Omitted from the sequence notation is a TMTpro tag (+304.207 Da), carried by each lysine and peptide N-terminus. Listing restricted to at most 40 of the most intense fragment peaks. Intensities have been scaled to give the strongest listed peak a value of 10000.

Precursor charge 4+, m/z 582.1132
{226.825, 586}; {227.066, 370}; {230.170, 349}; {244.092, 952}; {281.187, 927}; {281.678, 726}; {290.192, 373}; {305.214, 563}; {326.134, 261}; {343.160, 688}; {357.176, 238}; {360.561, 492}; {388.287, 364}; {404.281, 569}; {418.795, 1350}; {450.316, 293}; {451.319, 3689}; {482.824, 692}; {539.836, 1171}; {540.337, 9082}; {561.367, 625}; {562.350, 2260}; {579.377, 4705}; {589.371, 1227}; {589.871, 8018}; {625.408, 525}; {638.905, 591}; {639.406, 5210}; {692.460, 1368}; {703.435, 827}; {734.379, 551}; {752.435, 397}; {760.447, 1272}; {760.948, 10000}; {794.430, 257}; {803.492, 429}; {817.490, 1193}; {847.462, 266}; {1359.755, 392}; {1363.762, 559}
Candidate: VKQDVVQDLIQK [high, 99%]
Error: -0.5 ppm; Explained intensity: 83%; Bonds covered: 11 of 11; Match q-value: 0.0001; Precursor neutral mass: 2324.424 Da; Residues whose order the peaks leave open: none
Annotated peaks:
mz,ion
244.092,internal QD
281.678,y2-NH3++
290.192,y2++
305.214,cleaved tag
343.160,internal QDV
357.176,internal QDL
404.281,b1
418.795,b2++
451.319,y1
482.824,b3++
540.337,b4++
561.367,y2-H2O
562.350,y2-NH3
579.377,y2
589.871,b5++
639.406,b6++
692.460,y3
703.435,b7++
752.435,b8-NH3++
760.948,b8++
817.490,b9++

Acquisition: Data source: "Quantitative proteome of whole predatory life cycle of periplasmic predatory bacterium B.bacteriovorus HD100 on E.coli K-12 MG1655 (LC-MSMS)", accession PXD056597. Taxon: Bdellovibrio bacteriovorus HD100. Sample conditions: strain: HD100 and K-12 MG1655; material: cell pellet; genotype: wild type; medium: Ca/HEPES buffer. The protease used was trypsin. The measurements were made on Orbitrap Fusion Lumos.